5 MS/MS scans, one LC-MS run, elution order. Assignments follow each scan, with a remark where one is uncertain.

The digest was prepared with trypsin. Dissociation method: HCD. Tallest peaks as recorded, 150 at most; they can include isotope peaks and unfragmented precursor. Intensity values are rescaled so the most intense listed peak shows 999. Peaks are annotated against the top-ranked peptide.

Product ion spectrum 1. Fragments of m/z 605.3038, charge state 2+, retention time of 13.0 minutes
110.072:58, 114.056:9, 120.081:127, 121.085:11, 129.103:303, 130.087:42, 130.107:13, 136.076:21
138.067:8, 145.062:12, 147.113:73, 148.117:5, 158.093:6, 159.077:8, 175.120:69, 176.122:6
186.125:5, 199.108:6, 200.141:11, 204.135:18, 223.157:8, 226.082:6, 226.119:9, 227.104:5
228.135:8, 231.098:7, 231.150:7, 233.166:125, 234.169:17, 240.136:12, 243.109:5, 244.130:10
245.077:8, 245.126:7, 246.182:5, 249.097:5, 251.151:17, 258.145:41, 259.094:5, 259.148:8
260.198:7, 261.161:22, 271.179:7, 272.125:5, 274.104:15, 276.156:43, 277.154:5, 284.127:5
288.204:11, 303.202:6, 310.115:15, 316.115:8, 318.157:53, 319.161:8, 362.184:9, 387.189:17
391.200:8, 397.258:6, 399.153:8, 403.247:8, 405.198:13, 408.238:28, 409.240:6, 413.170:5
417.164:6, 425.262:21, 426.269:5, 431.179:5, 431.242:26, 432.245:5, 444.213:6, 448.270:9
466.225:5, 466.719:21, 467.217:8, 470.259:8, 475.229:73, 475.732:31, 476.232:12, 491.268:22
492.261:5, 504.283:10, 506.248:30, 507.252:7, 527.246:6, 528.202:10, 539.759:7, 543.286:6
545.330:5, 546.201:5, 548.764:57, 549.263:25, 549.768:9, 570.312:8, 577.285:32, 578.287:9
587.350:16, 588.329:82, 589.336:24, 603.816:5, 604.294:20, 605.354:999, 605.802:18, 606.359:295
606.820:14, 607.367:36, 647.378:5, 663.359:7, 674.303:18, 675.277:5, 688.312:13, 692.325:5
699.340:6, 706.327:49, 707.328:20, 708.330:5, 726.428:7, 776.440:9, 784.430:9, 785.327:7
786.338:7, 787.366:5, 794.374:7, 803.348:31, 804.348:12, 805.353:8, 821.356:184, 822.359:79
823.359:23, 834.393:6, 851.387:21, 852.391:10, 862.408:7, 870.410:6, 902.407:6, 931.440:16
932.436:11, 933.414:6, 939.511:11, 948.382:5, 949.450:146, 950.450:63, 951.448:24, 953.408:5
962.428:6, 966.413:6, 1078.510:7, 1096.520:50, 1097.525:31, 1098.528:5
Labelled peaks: 120.081 -> imm. F, 121.085 -> imm. F M+1, 129.103 -> y_1-18, 130.087 -> y_1-17, 130.107 -> y_1-18 M+1, 147.113 -> y_1, 148.117 -> y_1 M+1, 231.098 -> int(TE), 233.166 -> a_2, 234.169 -> a_2 M+1, 244.130 -> int(KD), 245.077 -> int(DE), 258.145 -> y_2-18, 259.094 -> int(EE), 259.148 -> y_2-18 M+1, 261.161 -> b_2, 276.156 -> y_2, 316.115 -> int(DEA), 387.189 -> y_3-18, 391.200 -> int(FKD), 405.198 -> y_3, 417.164 -> int(DEAT), 431.179 -> int(EATE), 444.213 -> int(KDEA), 466.225 -> y_8-18(2+), 466.719 -> y_8-17(2+), 467.217 -> y_8-17(2+) M+1, 475.229 -> y_8(2+), 475.732 -> y_8(2+) M+1, 476.232 -> y_8(2+) M+2, 504.283 -> b_4, 506.248 -> y_4, 507.252 -> y_4 M+1, 539.759 -> y_9-18(2+), 548.764 -> y_9(2+), 549.263 -> y_9(2+) M+1, 549.768 -> y_9(2+) M+2, 577.285 -> y_5, 578.287 -> y_5 M+1, 688.312 -> y_6-18, 706.327 -> y_6, 707.328 -> y_6 M+1, 708.330 -> y_6 M+2, 803.348 -> y_7-18, 804.348 -> y_7-18 M+1, 805.353 -> y_7-18 M+2, 821.356 -> y_7, 822.359 -> y_7 M+1, 823.359 -> y_7 M+2, 931.440 -> y_8-18, 932.436 -> y_8-18 M+1, 949.450 -> y_8, 950.450 -> y_8 M+1, 951.448 -> y_8 M+2, 1078.510 -> y_9-18, 1096.520 -> y_9, 1097.525 -> y_9 M+1, 1098.528 -> y_9 M+2
Best candidate: IFKDEATEEK, 70%; else LFKDEATEEK, 30%

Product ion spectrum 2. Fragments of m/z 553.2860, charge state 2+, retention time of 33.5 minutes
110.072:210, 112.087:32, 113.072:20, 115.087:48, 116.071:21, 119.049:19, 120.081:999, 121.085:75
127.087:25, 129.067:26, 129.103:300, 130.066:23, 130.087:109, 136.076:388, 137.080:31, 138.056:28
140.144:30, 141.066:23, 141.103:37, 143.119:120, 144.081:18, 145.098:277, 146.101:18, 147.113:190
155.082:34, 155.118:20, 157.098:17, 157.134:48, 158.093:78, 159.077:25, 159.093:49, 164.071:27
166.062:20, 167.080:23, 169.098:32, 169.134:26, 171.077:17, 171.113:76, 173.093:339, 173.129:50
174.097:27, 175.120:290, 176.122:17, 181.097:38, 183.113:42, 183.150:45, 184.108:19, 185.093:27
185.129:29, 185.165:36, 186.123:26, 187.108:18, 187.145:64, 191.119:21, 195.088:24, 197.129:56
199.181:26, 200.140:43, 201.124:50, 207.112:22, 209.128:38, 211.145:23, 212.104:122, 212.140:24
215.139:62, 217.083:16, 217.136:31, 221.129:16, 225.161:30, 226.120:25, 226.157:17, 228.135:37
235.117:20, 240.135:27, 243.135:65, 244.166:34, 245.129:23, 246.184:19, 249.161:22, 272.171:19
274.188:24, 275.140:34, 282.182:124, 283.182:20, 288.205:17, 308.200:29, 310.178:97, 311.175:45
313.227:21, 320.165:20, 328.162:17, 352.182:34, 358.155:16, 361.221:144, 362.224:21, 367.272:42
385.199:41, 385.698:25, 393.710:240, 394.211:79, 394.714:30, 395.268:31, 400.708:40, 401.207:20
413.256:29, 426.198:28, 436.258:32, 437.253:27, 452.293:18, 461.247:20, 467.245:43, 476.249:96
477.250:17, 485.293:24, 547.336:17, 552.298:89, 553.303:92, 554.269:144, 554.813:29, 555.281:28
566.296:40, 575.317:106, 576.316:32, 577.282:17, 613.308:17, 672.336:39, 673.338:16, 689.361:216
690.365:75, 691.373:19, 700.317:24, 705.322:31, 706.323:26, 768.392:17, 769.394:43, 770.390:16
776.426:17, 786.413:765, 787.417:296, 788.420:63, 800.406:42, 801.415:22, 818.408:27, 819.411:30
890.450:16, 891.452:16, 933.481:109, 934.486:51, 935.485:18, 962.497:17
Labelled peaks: 112.087 -> imm. R-17, 120.081 -> imm. F, 121.085 -> imm. F M+1, 145.098 -> a_2, 146.101 -> a_2 M+1, 155.082 -> b_2-18, 158.093 -> y_1-17, 169.098 -> int(SV-18), 173.093 -> b_2, 174.097 -> b_2 M+1, 175.120 -> y_1, 176.122 -> y_1 M+1, 184.108 -> int(PN-28), 187.108 -> int(SV), 212.104 -> int(PN), 217.136 -> int(FP-28), 245.129 -> int(FP), 274.188 -> y_2, 311.175 -> int(PNV), 320.165 -> b_3, 361.221 -> y_3, 362.224 -> y_3 M+1, 385.199 -> y_7-17(2+), 385.698 -> y_7-17(2+) M+1, 393.710 -> y_7(2+), 394.211 -> y_7(2+) M+1, 394.714 -> y_7(2+) M+2, 401.207 -> int(VDSV), 426.198 -> int(PNVD), 467.245 -> y_8(2+), 476.249 -> y_4, 477.250 -> y_4 M+1, 575.317 -> y_5, 576.316 -> y_5 M+1, 672.336 -> y_6-17, 673.338 -> y_6-17 M+1, 689.361 -> y_6, 690.365 -> y_6 M+1, 691.373 -> y_6 M+2, 769.394 -> y_7-17, 786.413 -> y_7, 787.417 -> y_7 M+1, 788.420 -> y_7 M+2, 933.481 -> y_8, 934.486 -> y_8 M+1, 935.485 -> y_8 M+2
Best candidate: TAFPNVDSVR, 99%
Calculated mass: 1104.5564 Da

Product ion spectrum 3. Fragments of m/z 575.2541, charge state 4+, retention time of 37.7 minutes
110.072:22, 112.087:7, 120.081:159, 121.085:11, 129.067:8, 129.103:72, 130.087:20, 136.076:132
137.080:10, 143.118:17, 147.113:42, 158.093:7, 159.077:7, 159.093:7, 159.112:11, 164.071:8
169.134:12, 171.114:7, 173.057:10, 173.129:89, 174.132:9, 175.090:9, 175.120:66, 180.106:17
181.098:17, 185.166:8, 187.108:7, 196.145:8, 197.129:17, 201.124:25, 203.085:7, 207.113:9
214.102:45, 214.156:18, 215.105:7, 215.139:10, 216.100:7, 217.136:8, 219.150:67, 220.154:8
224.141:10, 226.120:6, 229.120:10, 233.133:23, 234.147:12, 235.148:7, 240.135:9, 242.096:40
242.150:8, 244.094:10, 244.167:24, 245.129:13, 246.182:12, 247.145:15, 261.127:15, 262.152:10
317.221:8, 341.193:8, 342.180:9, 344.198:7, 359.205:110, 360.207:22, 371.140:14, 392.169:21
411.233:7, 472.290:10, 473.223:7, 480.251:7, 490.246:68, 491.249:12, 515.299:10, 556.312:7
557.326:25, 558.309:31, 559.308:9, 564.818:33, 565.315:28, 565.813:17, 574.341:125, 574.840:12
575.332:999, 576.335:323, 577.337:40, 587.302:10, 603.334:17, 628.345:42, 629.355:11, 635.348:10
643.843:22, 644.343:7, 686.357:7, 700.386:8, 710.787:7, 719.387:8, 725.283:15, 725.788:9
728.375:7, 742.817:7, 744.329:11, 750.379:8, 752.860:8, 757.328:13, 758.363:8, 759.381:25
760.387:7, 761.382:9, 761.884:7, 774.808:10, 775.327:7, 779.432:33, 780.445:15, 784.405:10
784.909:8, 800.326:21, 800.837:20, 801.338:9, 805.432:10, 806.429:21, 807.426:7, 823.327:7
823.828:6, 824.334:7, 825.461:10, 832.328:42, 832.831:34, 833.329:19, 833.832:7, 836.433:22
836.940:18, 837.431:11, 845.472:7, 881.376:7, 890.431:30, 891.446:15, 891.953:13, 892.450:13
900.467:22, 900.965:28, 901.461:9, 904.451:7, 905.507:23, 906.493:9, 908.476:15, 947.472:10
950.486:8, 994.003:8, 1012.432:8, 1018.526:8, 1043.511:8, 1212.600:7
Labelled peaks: 110.072 -> imm. H, 112.087 -> imm. R-17, 120.081 -> imm. F, 121.085 -> imm. F M+1, 136.076 -> imm. Y, 137.080 -> imm. Y M+1, 158.093 -> y_1-17, 173.057 -> b_2, 175.120 -> y_1, 180.106 -> y_3(2+), 216.100 -> a_3, 244.094 -> b_3, 245.129 -> y_2-17, 262.152 -> y_2, 341.193 -> y_3-18, 342.180 -> y_3-17, 359.205 -> y_3, 360.207 -> y_3 M+1, 472.290 -> y_4, 491.249 -> int(VDYL), 635.348 -> y_5, 725.283 -> b_12(2+), 725.788 -> b_12(2+) M+1, 750.379 -> y_6, 758.363 -> y_12(2+), 823.327 -> b_14-18(2+), 823.828 -> b_14-18(2+) M+1, 824.334 -> b_14-18(2+) M+2, 832.328 -> b_14(2+), 832.831 -> b_14(2+) M+1, 833.329 -> b_14(2+) M+2, 833.832 -> b_14(2+) M+3
Best candidate: DGAMNFM(+15.99)HRDEEVDYLPSR, 55%; else DGAM(+15.99)NFMHRDEEVDYLPSR, 45%

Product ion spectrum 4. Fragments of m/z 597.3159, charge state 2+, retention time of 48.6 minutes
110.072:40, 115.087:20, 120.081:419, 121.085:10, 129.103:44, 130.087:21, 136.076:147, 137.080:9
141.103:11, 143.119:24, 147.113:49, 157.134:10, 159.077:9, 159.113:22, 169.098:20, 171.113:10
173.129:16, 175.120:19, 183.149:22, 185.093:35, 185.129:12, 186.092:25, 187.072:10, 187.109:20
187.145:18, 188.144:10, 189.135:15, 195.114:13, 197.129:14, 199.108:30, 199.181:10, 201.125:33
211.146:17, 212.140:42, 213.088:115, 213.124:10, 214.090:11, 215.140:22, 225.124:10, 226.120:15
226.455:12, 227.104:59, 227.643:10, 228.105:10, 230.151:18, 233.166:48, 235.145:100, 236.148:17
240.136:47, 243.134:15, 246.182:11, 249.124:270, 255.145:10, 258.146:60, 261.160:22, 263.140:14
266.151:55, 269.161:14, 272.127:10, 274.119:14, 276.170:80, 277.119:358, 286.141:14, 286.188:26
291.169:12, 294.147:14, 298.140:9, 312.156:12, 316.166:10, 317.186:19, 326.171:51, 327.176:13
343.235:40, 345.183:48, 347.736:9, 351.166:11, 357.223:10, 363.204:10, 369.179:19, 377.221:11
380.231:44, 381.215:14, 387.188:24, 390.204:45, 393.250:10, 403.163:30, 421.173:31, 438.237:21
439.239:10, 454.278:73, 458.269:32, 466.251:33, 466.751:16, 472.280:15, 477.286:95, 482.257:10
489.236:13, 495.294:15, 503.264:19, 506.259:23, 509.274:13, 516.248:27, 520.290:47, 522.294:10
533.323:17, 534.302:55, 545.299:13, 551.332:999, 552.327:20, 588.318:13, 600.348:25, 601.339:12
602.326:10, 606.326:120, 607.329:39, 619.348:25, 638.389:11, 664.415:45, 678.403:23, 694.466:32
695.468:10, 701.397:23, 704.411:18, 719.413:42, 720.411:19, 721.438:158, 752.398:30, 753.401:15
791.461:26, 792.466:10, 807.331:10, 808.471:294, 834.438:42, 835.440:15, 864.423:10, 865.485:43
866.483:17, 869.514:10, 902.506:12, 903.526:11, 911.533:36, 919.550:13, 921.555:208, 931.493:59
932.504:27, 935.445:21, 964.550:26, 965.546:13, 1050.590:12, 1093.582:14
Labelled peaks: 120.081 -> imm. F, 121.085 -> imm. F M+1, 129.103 -> y_1-18, 130.087 -> y_1-17, 136.076 -> imm. Y, 137.080 -> imm. Y M+1, 147.113 -> y_1, 235.145 -> a_2, 236.148 -> a_2 M+1, 263.140 -> b_2, 291.169 -> y_3, 438.237 -> y_4, 439.239 -> y_4 M+1, 466.251 -> y_9(2+), 466.751 -> y_9(2+) M+1, 509.274 -> y_5, 606.326 -> y_6, 607.329 -> y_6 M+1, 701.397 -> y_7-18, 719.413 -> y_7, 720.411 -> y_7 M+1, 834.438 -> y_8, 835.440 -> y_8 M+1, 931.493 -> y_9, 932.504 -> y_9 M+1
Best candidate: YVPDLPAFGSK, 98%
Calculated mass: 1192.6128 Da

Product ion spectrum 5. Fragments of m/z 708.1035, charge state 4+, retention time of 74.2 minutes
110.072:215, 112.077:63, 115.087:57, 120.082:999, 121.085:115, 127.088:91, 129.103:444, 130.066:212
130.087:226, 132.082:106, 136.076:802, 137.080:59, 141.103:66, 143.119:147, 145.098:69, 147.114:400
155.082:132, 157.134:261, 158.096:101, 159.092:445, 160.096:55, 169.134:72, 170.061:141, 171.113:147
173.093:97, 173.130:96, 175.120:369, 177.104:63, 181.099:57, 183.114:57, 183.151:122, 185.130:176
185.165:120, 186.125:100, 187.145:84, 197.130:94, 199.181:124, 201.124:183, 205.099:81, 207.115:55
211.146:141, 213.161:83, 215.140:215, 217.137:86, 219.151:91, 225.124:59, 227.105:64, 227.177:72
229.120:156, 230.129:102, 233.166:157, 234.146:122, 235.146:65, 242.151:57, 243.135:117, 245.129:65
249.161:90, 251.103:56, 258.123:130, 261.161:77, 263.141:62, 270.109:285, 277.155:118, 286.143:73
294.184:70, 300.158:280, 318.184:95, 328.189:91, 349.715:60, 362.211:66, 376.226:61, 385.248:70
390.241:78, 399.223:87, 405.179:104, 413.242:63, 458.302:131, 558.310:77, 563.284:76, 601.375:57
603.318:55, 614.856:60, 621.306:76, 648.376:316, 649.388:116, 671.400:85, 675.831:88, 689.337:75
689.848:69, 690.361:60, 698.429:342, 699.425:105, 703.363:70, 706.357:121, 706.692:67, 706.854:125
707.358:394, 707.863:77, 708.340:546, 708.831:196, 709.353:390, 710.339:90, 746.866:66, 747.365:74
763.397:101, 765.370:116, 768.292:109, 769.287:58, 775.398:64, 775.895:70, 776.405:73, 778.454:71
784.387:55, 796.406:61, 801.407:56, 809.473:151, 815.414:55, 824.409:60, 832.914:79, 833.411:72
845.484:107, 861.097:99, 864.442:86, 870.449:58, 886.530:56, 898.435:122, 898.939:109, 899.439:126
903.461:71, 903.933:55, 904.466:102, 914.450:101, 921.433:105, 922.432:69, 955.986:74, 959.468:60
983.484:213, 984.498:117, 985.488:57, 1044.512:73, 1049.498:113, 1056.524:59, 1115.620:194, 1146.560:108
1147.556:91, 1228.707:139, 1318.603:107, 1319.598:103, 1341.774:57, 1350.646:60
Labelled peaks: 110.072 -> imm. H, 120.082 -> imm. F, 121.085 -> imm. F M+1, 129.103 -> y_1-18, 130.087 -> y_1-17, 136.076 -> imm. Y, 137.080 -> imm. Y M+1, 147.114 -> y_1, 173.093 -> y_4-17(2+), 177.104 -> a_2, 201.124 -> y_2-17, 205.099 -> b_2, 286.143 -> int(IGD), 318.184 -> b_3, 362.211 -> y_4, 603.318 -> b_6, 621.306 -> y_6, 675.831 -> y_12(2+), 775.895 -> y_14(2+), 784.387 -> y_7, 824.409 -> y_15-17(2+), 832.914 -> y_15(2+), 833.411 -> y_15(2+) M+1, 914.450 -> y_16(2+), 921.433 -> y_8, 922.432 -> y_8 M+1, 1049.498 -> y_9, 1350.646 -> y_12
Best candidate: FGIIGDLGQTYNSLSTLQHYMQSGAK, 90%
Calculated mass: 2828.3803 Da